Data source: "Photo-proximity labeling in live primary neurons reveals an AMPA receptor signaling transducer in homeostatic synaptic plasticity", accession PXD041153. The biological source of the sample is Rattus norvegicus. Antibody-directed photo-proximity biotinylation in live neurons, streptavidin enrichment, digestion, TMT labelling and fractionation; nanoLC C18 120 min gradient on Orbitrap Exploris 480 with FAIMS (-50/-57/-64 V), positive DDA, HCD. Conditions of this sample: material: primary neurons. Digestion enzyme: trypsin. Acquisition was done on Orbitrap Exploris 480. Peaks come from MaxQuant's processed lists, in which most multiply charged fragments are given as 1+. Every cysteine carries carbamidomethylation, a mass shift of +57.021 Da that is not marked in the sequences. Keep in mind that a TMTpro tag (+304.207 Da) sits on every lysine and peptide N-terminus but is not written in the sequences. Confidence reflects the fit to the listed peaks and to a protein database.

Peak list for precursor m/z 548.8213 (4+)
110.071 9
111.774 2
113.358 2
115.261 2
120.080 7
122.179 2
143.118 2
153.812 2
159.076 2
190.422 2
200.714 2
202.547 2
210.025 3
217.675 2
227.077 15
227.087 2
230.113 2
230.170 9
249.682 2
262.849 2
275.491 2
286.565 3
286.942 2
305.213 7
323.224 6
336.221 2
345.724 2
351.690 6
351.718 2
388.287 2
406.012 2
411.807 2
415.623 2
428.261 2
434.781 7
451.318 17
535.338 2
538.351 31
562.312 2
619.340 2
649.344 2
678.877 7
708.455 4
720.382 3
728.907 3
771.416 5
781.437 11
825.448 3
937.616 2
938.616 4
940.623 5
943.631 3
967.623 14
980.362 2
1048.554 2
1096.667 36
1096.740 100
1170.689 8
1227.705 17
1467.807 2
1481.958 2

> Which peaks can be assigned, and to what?
451.318 y1, 538.351 y2, 708.455 y4, 434.781 b2²⁺, 967.623 b3, 1096.667 b4, 1227.705 b5, 678.877 b6²⁺, 771.416 b8²⁺, 345.724 y4-H2O²⁺, 305.213 whole tag

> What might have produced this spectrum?
* MKVEMEQGLSK	near certain, 99%

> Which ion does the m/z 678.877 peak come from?
What appears at m/z 678.877 is b6²⁺, namely the first 6 residues (MKVEME), charge 2+.

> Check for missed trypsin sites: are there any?
1 missed: after K2.

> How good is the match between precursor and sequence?
The calculated m/z is 548.8204, so the error is +1.6 ppm.

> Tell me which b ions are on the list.
b2, b3, b4, b5, b6 and b8.